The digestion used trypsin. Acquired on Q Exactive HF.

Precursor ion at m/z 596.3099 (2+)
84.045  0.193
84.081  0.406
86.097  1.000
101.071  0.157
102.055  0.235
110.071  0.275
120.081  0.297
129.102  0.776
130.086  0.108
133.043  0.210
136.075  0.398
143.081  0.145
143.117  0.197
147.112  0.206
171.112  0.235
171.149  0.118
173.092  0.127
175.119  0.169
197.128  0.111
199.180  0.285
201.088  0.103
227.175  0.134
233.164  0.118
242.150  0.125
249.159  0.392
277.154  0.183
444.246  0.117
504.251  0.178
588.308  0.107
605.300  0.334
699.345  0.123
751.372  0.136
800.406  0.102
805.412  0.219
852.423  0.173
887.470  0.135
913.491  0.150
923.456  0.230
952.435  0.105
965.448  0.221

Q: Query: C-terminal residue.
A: The residue is arginine (R).

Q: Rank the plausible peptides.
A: LLC[+57.0215]SITGGQSR
Confidence in the match: secure
Alternative assignments: nothing close

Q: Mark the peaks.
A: 86.10 [imm(L/I)] | 605.30 [y6] | 199.18 [a2] | 965.45 [y9] | 805.41 [y8] | 133.04 [imm(C(cam))] | 84.05 [imm(Q-NH3)] | 504.25 [y5] | 175.12 [y1] | 101.07 [imm(Q)] | 227.18 [b2]